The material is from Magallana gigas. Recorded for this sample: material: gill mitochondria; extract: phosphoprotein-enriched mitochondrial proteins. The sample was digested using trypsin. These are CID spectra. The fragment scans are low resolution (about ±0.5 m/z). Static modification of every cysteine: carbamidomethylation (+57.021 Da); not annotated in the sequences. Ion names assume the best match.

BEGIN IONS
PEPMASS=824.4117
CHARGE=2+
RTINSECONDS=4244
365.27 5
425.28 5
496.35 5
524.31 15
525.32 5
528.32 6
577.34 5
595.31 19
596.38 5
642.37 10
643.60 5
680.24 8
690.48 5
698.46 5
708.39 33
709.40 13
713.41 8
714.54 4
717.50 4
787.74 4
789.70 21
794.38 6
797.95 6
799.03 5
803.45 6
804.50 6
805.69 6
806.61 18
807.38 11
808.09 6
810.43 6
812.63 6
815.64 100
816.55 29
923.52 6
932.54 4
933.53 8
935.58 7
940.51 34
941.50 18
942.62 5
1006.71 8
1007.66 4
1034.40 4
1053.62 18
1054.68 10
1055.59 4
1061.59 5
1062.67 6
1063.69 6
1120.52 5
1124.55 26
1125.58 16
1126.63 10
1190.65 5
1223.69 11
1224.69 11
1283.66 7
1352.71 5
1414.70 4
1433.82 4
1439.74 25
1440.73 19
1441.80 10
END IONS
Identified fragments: 365.27 y3, 528.32 y4, 642.37 y5, 713.41 y6, 940.51 y8, 1053.62 y9, 1124.55 y10, 1223.69 y11, 1352.71 y12, 1439.74 y13, 425.28 b4, 524.31 b5, 595.31 b6, 708.39 b7, 935.58 b9, 1006.71 b10, 1120.52 b11, 1283.66 b12, 1414.70 b13, 810.43 y7-NH3, 923.52 y8-NH3, 577.34 b6-H2O, 690.48 b7-H2O, 803.45 b8-H2O, 496.35 a5, 815.64 p-H2O++, 525.32 b5 13C, 596.38 b6 13C, 709.40 b7 13C, 714.54 y6 13C, 941.50 y8 13C, 1007.66 b10 13C, 1054.68 y9 13C, 1125.58 y10 13C, 1440.73 y13 13C
Proposed sequence: HASEVAILNANYMSK
Confidence: firm
Elemental formula: C71H114N20O23S
Calculated mass: 1646.8086 Da
Share of listed intensity explained: 68%
Bond coverage: 11 of 14
Residues the ladder does not order: H1-A2, L8-N9, S14-K15